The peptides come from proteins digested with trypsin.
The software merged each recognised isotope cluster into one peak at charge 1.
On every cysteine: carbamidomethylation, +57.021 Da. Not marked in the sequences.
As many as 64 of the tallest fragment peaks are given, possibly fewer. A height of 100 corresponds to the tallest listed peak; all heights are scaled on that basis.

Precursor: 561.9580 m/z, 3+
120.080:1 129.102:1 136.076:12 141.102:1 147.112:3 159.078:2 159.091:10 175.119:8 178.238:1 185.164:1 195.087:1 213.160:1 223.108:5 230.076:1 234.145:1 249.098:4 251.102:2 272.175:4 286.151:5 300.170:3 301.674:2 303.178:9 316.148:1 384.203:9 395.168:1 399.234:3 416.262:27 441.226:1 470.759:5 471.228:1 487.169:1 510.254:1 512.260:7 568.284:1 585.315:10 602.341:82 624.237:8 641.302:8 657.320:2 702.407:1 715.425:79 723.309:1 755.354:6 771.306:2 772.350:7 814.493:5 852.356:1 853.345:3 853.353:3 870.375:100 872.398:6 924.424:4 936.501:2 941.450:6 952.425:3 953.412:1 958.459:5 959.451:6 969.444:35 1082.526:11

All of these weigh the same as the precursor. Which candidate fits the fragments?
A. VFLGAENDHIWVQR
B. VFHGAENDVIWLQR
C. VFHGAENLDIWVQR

B, that is, VFHGAENDVIWLQR. Ion types: b and y; matched: 2 for A, 15 for B and 7 for C.

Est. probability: 99%
Peak labels: 175.12 y1, 303.18 y2, 416.26 y3, 602.34 y4, 301.67 y4^2, 715.43 y5, 814.49 y6, 384.20 b3, 441.23 b4, 512.26 b5, 641.30 b6, 755.35 b7, 870.38 b8, 969.44 b9, 1082.53 b10, 286.15 y2-17, 399.23 y3-17, 585.32 y4-17, 852.36 b8-18, 853.35 b8-17, 952.43 b9-17, 941.45 a9, 185.16 int(VI-28), 195.09 int(HG), 213.16 int(VI), 230.08 int(ND), 272.18 int(IW-28), 300.17 int(IW), 395.17 int(HGAE), 120.08 imm F, 159.09 imm W